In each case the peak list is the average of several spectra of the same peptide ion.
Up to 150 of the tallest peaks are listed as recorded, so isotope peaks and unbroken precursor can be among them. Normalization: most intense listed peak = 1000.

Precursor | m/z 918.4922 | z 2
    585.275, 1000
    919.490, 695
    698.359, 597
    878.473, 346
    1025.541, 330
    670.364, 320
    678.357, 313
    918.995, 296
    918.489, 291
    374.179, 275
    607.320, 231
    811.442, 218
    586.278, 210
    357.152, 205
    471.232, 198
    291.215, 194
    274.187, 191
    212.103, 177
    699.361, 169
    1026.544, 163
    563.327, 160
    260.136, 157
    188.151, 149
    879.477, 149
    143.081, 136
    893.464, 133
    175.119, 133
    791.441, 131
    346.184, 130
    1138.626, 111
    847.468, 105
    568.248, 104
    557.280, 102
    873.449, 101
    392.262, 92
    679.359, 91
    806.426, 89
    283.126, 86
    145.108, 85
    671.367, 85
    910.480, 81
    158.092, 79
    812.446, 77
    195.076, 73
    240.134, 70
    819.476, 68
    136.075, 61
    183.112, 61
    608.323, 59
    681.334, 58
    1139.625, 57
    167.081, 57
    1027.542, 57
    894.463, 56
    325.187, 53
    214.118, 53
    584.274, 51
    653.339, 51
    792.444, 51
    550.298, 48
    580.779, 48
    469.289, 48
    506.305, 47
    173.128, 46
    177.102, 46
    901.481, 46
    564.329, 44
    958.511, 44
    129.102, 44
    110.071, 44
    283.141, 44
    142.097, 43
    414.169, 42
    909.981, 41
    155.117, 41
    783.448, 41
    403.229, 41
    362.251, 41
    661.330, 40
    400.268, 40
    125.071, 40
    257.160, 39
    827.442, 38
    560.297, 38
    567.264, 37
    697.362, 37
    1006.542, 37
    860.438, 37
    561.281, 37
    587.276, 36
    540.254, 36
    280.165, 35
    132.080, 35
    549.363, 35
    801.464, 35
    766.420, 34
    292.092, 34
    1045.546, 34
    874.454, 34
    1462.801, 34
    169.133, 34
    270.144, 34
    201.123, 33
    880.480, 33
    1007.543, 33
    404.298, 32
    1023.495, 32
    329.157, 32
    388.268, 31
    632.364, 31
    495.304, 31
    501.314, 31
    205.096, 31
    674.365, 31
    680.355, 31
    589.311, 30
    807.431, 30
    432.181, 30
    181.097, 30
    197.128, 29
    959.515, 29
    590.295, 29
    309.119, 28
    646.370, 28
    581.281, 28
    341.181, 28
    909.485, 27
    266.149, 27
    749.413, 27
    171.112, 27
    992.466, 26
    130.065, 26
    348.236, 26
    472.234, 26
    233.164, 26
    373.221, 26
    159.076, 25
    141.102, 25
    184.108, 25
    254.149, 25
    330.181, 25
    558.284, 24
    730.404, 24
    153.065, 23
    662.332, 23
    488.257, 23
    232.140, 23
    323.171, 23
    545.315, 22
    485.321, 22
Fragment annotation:
145.108 whole tag
158.092 y1-17
173.128 int SI-28
175.119 y1
177.102 int GF-28
183.112 int SI-18
184.108 int NP-28
201.123 int SI
205.096 int GF
212.103 int NP
232.140 a1
257.160 y2-17
260.136 b1
274.187 y2
325.187 int PNL
346.184 a2
357.152 b2-17
374.179 b2
403.229 y3
471.232 b3
472.234 b3 13C
550.298 y4
557.280 a4
558.284 a4 13C
567.264 b4-18
568.248 b4-17
585.275 b4
586.278 b4 13C
587.276 b4 13C2
589.311 y5-18
590.295 y5-17
607.320 y5
608.323 y5 13C
661.330 y6-17
662.332 y6-17 13C
670.364 a5
671.367 a5 13C
678.357 y6
679.359 y6 13C
680.355 y6 13C2
681.334 b5-17
698.359 b5
699.361 b5 13C
783.448 a6
791.441 y7
792.444 y7 13C
811.442 b6
812.446 b6 13C
878.473 y8
879.477 y8 13C
880.480 y8 13C2
909.485 parent-18^2
909.981 parent-17^2
910.480 parent-17^2 13C
918.489 parent^2
918.995 parent^2 13C
958.511 b7
959.515 b7 13C
1025.541 y9
1026.544 y9 13C
1027.542 y9 13C2
1045.546 b8
1138.626 y10
1139.625 y10 13C
1462.801 y13
Assignment: [+144.1021]-DNPNLLFSIAGFEVR
Match probability: 99%
Modifications: an iTRAQ 4-plex tag on the N-terminus
Formula: C81[13C]3H130N21[15N]O24
Calculated mass: 1834.9699 Da
Intensity explained: 64%
Backbone bonds with an ion: 14 of 14
Residues the ladder does not order: none

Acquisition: The specimen is from Plasmodium falciparum. Which fragmentation method? HCD.